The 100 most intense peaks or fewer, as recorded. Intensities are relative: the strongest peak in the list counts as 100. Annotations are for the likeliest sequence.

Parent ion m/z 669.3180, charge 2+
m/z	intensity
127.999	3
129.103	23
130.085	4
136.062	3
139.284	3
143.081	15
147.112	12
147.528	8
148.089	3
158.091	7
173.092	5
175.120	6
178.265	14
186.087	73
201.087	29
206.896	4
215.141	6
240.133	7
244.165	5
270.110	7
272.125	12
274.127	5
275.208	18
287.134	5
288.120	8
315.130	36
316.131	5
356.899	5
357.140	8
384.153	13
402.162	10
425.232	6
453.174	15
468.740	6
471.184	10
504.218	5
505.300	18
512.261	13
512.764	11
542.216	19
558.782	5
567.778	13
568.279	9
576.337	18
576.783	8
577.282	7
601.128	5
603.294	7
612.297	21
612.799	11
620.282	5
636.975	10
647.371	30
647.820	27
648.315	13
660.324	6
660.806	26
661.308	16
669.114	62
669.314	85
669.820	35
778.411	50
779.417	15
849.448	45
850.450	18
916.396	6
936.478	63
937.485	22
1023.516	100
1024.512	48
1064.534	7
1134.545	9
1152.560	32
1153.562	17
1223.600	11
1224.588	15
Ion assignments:
147.112 → y(1)
275.208 → y(2)
505.300 → y(4)
576.337 → y(5)
647.371 → y(6)
778.411 → y(7)
849.448 → y(8)
425.232 → y(8)(2+)
936.478 → y(9)
468.740 → y(9)(2+)
1023.516 → y(10)
512.261 → y(10)(2+)
1152.560 → y(11)
576.783 → y(11)(2+)
1223.600 → y(12)
612.297 → y(12)(2+)
186.087 → b(2)
315.130 → b(3)
402.162 → b(4)
129.103 → y(1)-H2O
130.085 → y(1)-NH3
1134.545 → y(11)-H2O
567.778 → y(11)-H2O(2+)
603.294 → y(12)-H2O(2+)
384.153 → b(4)-H2O
471.184 → b(5)-H2O
542.216 → b(6)-H2O
916.396 → b(10)-H2O
158.091 → a(2)
287.134 → a(3)
660.324 → prec-H2O(2+)
660.806 → prec-NH3(2+)
143.081 → internal AA
173.092 → internal AT
201.087 → internal AE
270.110 → internal AES-H2O
288.120 → internal AES
316.131 → b(3) iso1
512.764 → y(10)(2+) iso1
568.279 → y(11)-H2O(2+) iso1
577.282 → y(11)(2+) iso1
612.799 → y(12)(2+) iso1
661.308 → prec-NH3(2+) iso1
779.417 → y(7) iso1
850.450 → y(8) iso1
937.485 → y(9) iso1
1024.512 → y(10) iso1
1153.562 → y(11) iso1
Peptide: (+43.01)-AAESSAMAATEKK
Reliability: probable, 90%
Runners-up: none found
Formula: C53H92N16O22S
Monoisotopic mass: 1336.6293 Da
Error: -5.9 ppm
Matched intensity: 72%
Backbone bonds with an ion: 11 of 12
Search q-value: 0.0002
Source protein: NADH dehydrogenase [ubiquinone] 1 alpha subcomplex subunit 7 (Ndufa7, Q9Z1P6)
Position in protein: 81-93
Taxon: Mus musculus
Neutral mass: 1336.621 Da
Order not shown by the fragments: T10-E11

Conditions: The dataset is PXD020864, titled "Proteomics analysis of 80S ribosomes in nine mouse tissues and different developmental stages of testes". The specimen is from Mus musculus. Experimental condition: material: kidney; time: adult; extract: 80S ribosome (monosome) proteins. Cleaved with trypsin. Fragmentation by HCD; spectra measured on Orbitrap Fusion Lumos.